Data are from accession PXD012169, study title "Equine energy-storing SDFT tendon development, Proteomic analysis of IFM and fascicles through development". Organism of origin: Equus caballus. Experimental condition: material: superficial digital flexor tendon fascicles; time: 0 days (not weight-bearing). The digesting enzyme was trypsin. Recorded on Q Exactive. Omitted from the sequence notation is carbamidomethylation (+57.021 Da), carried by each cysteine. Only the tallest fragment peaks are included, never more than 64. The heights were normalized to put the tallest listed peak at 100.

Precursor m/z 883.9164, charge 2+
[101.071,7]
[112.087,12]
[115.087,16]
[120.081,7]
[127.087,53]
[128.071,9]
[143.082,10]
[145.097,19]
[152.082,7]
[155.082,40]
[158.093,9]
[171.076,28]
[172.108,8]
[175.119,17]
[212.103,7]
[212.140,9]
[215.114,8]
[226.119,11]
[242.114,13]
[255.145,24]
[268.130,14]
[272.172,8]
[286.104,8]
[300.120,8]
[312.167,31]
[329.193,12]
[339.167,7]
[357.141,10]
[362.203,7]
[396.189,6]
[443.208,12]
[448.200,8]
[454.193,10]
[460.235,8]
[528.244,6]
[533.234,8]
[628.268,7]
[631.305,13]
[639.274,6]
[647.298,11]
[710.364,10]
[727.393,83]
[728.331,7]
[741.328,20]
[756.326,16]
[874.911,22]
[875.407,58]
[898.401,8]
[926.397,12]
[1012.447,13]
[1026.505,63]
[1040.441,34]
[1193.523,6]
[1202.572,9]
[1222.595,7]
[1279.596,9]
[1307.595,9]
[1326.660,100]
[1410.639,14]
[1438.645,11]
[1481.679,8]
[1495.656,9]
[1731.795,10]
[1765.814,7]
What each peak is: y1 +R 175.119, y2 +P 272.172, y3 +G 329.193, y4 +M 460.235, y7 +PGL 727.393, y10 +P(ox)GE 1026.505, y13 +SGR 1326.660, b2 +GP 155.082, b8 741.328, b11 +P(ox)GE 1040.441, b14 +PGL 1307.595, b15 +M 1438.645, b16 +G 1495.656, y1-17 158.093, y2-17 255.145, y3-17 312.167, y4-17 443.208, y7-17 710.364, y12-17 1222.595, y15-17 1481.679, a2 127.087, a11 1012.447, a14 1279.596, a15 1410.639, p-18^2 874.911, p-17^2 875.407, internal P(ox)G-28 143.082, internal P(ox)G 171.076, internal PN 212.103, internal P(ox)GE 300.120, internal P(ox)GEPG 454.193, immonium R-17 112.087
Match: GPNGDSGRP(ox)GEPGLMGPR - 0.40
Neutral mass: 1765.818 Da